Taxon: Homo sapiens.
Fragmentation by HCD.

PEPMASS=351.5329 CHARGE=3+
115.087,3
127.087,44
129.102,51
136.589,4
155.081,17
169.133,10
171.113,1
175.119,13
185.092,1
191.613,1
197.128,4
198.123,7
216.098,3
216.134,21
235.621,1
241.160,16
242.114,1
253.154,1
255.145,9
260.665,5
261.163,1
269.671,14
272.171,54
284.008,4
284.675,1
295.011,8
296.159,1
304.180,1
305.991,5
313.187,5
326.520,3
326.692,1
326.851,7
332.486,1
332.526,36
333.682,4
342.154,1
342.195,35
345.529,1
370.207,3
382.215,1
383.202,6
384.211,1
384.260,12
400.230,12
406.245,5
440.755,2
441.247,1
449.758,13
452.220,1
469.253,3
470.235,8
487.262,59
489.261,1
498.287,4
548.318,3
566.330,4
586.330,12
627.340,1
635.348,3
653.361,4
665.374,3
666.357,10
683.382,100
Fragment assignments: y1 +R (175.119) | y2 +P (272.171) | y2^2 (136.589) | y3 +Q (400.230) | y4 +S (487.262) | y5 +V (586.330) | y6 +P (683.382) | y6^2 (342.195) | y7^2 +K (406.245) | y8^2 +S (449.758) | y9^2 +P (498.287) | y9^3 (332.526) | b2 +GP (155.081) | b3 +S (242.114) | b4 +K (370.207) | b6 +PV (566.330) | b7 +S (653.361) | y2-NH3 (255.145) | y3-NH3 (383.202) | y4-H2O (469.253) | y4-NH3 (470.235) | y4-NH3^2 (235.621) | y6-H2O (665.374) | y6-NH3 (666.357) | y6-NH3^2 (333.682) | y8-H2O^2 (440.755) | y8-NH3^2 (441.247) | b6-H2O (548.318) | b7-H2O (635.348) | a2 (127.087) | parent-H2O^3 (345.529) | int. PV-CO (169.133) | int. PS (185.092) | int. PV (197.128) | int. SK-H2O (198.123) | int. SQ (216.098) | int. SK (216.134) | int. PSK (313.187)
Candidate sequences:
1. GPSKPVSQPR (0.99)
Formula: C45H77N15O14
Error: -0.5 ppm
Share of listed intensity explained: 78%
Bond coverage: 9 of 9
Species: Homo sapiens
Residues whose order the peaks leave open: none